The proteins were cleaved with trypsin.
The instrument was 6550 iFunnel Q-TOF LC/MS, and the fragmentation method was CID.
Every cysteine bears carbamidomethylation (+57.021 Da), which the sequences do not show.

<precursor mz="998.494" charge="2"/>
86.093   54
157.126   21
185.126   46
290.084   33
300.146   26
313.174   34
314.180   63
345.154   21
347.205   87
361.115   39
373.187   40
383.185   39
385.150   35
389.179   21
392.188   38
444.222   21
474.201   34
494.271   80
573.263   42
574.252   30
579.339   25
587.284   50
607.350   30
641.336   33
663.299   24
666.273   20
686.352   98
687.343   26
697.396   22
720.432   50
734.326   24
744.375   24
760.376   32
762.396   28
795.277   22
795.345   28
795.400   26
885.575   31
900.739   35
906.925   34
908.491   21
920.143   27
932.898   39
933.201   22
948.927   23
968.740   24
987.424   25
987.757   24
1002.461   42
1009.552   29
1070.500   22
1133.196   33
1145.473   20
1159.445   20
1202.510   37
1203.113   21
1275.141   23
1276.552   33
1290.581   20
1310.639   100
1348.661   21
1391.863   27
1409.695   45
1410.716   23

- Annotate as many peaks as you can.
  y3 at 347.205 | y4 at 494.271 | y5 at 607.350 | y6 at 720.432 | y8 at 908.491 | y9 at 1009.552 | y12 at 1310.639 | y13 at 1409.695 | b2 at 185.126 | b4 at 474.201 | b5 at 587.284 | b6 at 686.352 | b12 at 1276.552 | b10-18 at 1070.500 | internal-AEC at 361.115 | internal-CLV at 373.187 | imm(L/I) at 86.093

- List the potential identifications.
  IAECLVGDETGMIIFTAR [99%]